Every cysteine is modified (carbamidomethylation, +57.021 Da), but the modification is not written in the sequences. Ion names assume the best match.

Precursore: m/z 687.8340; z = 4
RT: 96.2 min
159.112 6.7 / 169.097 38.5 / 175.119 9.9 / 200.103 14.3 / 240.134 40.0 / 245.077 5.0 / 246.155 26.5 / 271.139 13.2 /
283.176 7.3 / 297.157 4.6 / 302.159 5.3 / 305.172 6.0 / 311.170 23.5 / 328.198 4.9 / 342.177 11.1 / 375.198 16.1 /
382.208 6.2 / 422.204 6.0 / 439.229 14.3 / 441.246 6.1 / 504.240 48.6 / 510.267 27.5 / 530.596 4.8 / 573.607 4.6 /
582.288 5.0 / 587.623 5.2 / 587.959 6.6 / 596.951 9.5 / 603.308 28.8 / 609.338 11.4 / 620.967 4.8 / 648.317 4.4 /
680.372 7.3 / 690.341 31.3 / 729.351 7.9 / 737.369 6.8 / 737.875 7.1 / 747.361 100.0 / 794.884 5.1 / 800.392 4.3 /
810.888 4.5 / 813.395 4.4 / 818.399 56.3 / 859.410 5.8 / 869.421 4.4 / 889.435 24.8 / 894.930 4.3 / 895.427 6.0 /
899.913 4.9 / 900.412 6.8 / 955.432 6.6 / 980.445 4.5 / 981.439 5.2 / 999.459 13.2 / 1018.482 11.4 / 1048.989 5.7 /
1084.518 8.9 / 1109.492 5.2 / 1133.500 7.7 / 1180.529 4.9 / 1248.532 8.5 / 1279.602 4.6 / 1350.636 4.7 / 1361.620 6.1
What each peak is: y(1) 175.119 | y(2) 246.155 | y(3) 375.198 | y(4) 504.240 | y(5) 603.308 | y(5) 2+ 302.159 | y(6) 690.341 | y(7) 747.361 | y(8) 818.399 | y(9) 889.435 | y(10) 1018.482 | y(11) 1133.500 | y(12) 1248.532 | y(13) 1361.620 | y(17) 2+ 899.913 | y(19) 2+ 999.459 | y(20) 2+ 1048.989 | y(21) 2+ 1084.518 | y(24) 3+ 813.395 | y(26) 3+ 869.421 | b(3) 240.134 | b(4) 311.170 | b(5) 382.208 | y(7)-H2O 729.351 | y(8)-H2O 800.392 | y(18)-NH3 2+ 955.432 | a(4) 283.176 | int. AP 169.097 | int. AQ 200.103 | int. DE 245.077 | int. AAQ 271.139 | int. AAAQ 342.177 | int. PAAAQ 439.229 | int. PAAAQA 510.267 | y(17) 2+ 13C 900.412
Best candidate: AAPAAAQAVAQGHDKLDDEAAGSVEEAR
Match confidence: very strong, 99%
Modified residues: none | Elemental formula: C113H182N36O44 | Calculated mass: 2747.3111 Da | Error: -1.5 ppm | Matched intensity: 80% | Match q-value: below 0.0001 | Taxon: Pseudomonas aeruginosa | Measured neutral mass: 2747.307 Da | Order taken from the database: A6-Q7, A10-Q11, G12-K15

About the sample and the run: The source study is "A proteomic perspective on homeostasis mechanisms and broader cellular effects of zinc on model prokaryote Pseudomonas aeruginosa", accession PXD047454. Sample: Pseudomonas aeruginosa PAO1. Sample details: material: cells; medium: M9 minimal medium; time: 16 h (mid-log phase). The protease used was trypsin. The data come from Q Exactive.